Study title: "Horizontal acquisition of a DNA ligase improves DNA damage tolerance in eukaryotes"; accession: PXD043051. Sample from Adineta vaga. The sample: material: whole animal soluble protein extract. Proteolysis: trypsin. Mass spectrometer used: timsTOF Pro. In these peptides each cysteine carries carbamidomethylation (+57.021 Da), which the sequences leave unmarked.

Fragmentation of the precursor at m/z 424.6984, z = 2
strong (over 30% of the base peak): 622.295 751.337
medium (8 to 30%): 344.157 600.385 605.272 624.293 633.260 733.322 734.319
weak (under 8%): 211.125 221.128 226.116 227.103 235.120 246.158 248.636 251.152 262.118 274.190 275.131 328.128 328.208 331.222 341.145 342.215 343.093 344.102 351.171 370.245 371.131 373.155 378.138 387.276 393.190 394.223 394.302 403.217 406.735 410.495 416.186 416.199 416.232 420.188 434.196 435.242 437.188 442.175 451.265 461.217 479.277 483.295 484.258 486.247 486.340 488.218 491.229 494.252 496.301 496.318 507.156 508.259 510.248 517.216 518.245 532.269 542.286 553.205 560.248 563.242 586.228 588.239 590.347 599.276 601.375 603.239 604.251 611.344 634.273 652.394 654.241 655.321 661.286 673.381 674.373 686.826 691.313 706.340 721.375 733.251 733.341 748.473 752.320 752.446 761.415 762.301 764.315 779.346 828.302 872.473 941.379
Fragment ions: 751.34 y6; 622.30 y5; 734.32 y6-NH3; 605.27 y5-NH3; 344.16 y3-NH3; 733.32 y6-H2O; 246.16 y2; 488.22 b4; 491.23 y4-NH3; 603.24 b5; 416.19 parent-NH3++; 262.12 int(NF); 508.26 y4; 341.15 b3; 227.10 b2
Potential peptides:
1) PENFDAR - 95%
Chemical formula: C36H53N11O13; Monoisotopic mass: 847.3824 Da; Error: -0.2 ppm; Share of listed intensity explained: 50%; Bond coverage: 5 of 6; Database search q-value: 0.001; Measured neutral mass: 847.382 Da; Cleavage: one end was not made by the enzyme